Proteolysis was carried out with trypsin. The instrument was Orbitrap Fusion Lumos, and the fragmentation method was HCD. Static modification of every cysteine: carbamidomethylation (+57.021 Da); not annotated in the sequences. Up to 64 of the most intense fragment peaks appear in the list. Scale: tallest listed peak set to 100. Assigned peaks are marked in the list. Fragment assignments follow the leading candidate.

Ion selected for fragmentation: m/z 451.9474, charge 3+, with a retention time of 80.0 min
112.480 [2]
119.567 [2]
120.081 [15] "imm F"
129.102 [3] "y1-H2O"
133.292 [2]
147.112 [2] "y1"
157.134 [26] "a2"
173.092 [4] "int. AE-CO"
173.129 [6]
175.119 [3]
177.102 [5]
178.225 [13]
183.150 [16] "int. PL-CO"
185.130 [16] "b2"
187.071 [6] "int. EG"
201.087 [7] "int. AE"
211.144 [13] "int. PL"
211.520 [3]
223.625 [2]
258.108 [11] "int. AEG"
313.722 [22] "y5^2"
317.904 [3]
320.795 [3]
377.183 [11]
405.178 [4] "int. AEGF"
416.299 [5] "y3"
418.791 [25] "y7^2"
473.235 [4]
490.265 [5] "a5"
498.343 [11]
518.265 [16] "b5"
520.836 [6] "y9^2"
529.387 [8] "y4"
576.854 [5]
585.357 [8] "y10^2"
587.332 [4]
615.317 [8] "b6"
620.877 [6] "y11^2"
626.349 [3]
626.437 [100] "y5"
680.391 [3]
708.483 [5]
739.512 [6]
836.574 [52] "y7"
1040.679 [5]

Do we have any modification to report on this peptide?
Nope.

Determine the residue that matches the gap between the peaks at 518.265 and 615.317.
It works out to 97.052, which fits proline (P) (residue mass 97.053).

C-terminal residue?
The residue is lysine (K).

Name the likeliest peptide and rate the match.
LAEGFPLPLLRK
P(correct): 99%

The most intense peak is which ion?
The peak at m/z 626.437 comes from y5, that is, the last 5 residues (PLLRK), charge 1+.

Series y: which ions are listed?
y1, y3, y4, y5, y7, y9, y10 and y11.